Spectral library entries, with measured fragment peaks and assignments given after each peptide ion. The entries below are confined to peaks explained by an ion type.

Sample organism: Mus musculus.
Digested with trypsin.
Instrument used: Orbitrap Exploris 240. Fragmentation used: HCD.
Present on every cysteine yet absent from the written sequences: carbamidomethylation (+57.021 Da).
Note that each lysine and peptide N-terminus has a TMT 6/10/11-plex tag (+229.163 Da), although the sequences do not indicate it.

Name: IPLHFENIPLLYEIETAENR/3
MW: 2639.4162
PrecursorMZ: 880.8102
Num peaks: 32
110.071 72 imm(H)
120.081 25 imm(F)
136.075 9 imm(Y)
175.119 23 y(1)
183.149 23 internal PL-CO
211.144 26 internal PL
230.170 63 whole tag
277.118 7 internal FE
289.161 13 y(2)
324.227 12 internal IPL
343.254 22 b(1)
345.728 67 b(4)²⁺
391.160 10 internal FEN
419.262 24 b(5)²⁺
483.783 53 b(6)²⁺
525.395 7 a(3)
531.799 7 b(7)-H2O²⁺
540.804 100 b(7)²⁺
553.390 64 b(3)
590.288 18 y(5)
597.346 33 b(8)²⁺
662.454 7 a(4)
690.448 37 b(4)
719.330 13 y(6)
832.415 20 y(7)
961.455 20 y(8)
1080.601 17 b(7)
1124.520 36 y(9)
1193.687 7 b(8)
1237.604 21 y(10)
1350.685 10 y(11)
1447.741 70 y(12)
Assignment confidence: 99%

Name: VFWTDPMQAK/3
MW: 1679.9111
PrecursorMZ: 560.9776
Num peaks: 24
120.081 16 imm(F)
159.091 10 imm(W)
201.105 20 internal PM-CO
217.082 4 internal TD
229.100 11 internal PM
230.170 47 whole tag
301.244 12 a(1)
329.238 27 b(1)
357.158 8 internal PMQ
376.275 78 y(1)
447.312 67 y(2)
476.306 37 b(2)
557.361 5 y(3)-H2O
558.343 25 y(3)-NH3
575.371 62 y(3)
634.389 7 a(3)
662.385 22 b(3)
689.384 4 y(4)-NH3
706.411 19 y(4)
745.422 9 b(4)-H2O
763.432 13 b(4)
803.464 10 y(5)
860.449 5 b(5)-H2O
878.460 100 b(5)
Assignment confidence: 99%

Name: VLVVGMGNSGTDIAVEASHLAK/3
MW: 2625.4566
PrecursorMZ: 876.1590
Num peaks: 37
110.071 56 imm(H)
201.123 7 internal DI-CO
225.098 8 internal SH
229.118 7 internal DI
230.170 59 whole tag
251.150 6 internal HL
300.155 19 internal DIA
301.243 10 a(1)
329.238 26 b(1)
349.230 17 y(4)²⁺
361.134 9 internal SGTD
376.275 59 y(1)
392.747 9 y(5)²⁺
442.322 41 b(2)
447.313 100 y(2)
492.787 7 y(7)²⁺
513.395 7 a(3)
541.391 75 b(3)
542.320 10 y(8)²⁺
560.396 76 y(3)
640.459 72 b(4)
697.481 34 b(5)
784.487 43 y(5)
800.525 8 a(6)
828.521 46 b(6)
855.525 40 y(6)
885.543 30 b(7)
966.558 10 y(7)-H2O
984.567 44 y(7)
999.585 27 b(8)
1083.635 31 y(8)
1086.616 12 b(9)
1154.672 32 y(9)
1244.688 6 b(11)
1267.764 6 y(10)
1359.714 45 b(12)
1543.841 8 b(14)
Assignment confidence: 99%

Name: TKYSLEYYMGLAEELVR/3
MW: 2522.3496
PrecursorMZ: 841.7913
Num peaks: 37
136.075 38 imm(Y)
158.092 6 y(1)-NH3
175.118 42 y(1)
201.086 5 internal AE
230.169 29 whole tag
257.160 8 y(2)-NH3
274.186 5 y(2)
331.217 5 b(1)
344.740 6 b(2)²⁺
387.270 14 y(3)
426.272 8 b(3)²⁺
469.788 33 b(4)²⁺
516.312 14 y(4)
526.330 20 b(5)²⁺
590.851 100 b(6)²⁺
645.355 9 y(5)
672.382 57 b(7)²⁺
672.884 61 b(7)²⁺+i
716.392 21 y(6)
753.914 28 b(8)²⁺
754.415 36 b(8)²⁺+i
819.435 8 b(9)²⁺
819.936 14 b(9)²⁺+i
829.476 10 y(7)
836.119 5 parent-NH3³⁺
847.944 21 b(10)²⁺
886.497 53 y(8)
904.488 9 b(11)²⁺
904.988 12 b(11)²⁺+i
1017.537 39 y(9)
1180.598 20 y(10)
1180.697 13 b(6)
1181.601 24 y(10)+i
1343.651 14 y(11)
1344.655 21 y(11)+i
1472.706 9 y(12)
1473.708 13 y(12)+i
Assignment confidence: 99%

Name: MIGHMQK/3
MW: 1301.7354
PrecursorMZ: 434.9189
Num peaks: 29
110.071 100 imm(H)
167.092 4 internal GH-CO
195.087 3 internal GH
230.170 24 whole tag
244.158 2 y(2)-NH3²⁺
260.106 1 internal MQ
308.172 1 internal IGH
333.215 7 a(1)
334.691 15 b(4)²⁺
361.210 15 b(1)
376.275 27 y(1)
386.721 4 y(4)²⁺
400.211 2 b(5)²⁺
429.242 1 parent-NH3³⁺
446.299 5 a(2)
474.294 14 b(2)
486.324 3 y(2)-H2O
487.305 12 y(2)-NH3
503.322 3 a(3)
504.334 37 y(2)
531.315 84 b(3)
618.347 1 y(3)-NH3
635.374 27 y(3)
640.380 11 a(4)
668.374 15 b(4)
771.418 1 a(5)
772.432 1 y(4)
799.412 2 b(5)
829.453 1 y(5)
Assignment confidence: 99%